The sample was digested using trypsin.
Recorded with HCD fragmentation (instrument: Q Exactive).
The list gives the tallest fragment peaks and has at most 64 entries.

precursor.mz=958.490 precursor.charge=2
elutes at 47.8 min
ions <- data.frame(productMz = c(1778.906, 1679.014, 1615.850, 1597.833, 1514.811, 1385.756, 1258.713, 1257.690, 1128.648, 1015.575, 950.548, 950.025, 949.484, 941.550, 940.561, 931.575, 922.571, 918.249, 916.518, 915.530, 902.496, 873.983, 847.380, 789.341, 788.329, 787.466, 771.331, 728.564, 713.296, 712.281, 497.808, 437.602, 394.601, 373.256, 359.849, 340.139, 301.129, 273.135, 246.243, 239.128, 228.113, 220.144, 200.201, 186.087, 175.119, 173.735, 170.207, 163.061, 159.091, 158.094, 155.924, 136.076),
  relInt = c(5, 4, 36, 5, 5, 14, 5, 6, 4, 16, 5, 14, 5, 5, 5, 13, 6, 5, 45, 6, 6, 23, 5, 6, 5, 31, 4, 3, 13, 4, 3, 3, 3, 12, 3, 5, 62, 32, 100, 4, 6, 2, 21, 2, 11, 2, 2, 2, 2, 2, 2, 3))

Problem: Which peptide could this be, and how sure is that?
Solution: HYTEGAELIDSVLDVVR - confident, 99%

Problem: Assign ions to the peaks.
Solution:
175.12 → y1
373.26 → y3
787.47 → y7
902.50 → y8
1015.58 → y9
1128.65 → y10
1257.69 → y11
1385.76 → y13
1514.81 → y14
1615.85 → y15
1778.91 → y16
301.13 → b2
788.33 → b7
158.09 → y1-NH3
1597.83 → y15-H2O
273.14 → a2
949.48 → prec-H2O²⁺
136.08 → immonium Y

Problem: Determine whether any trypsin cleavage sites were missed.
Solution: No site was missed.

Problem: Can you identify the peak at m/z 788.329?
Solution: m/z 788.329 is labelled b7, which refers to the first 7 residues (HYTEGAE), charge 1+.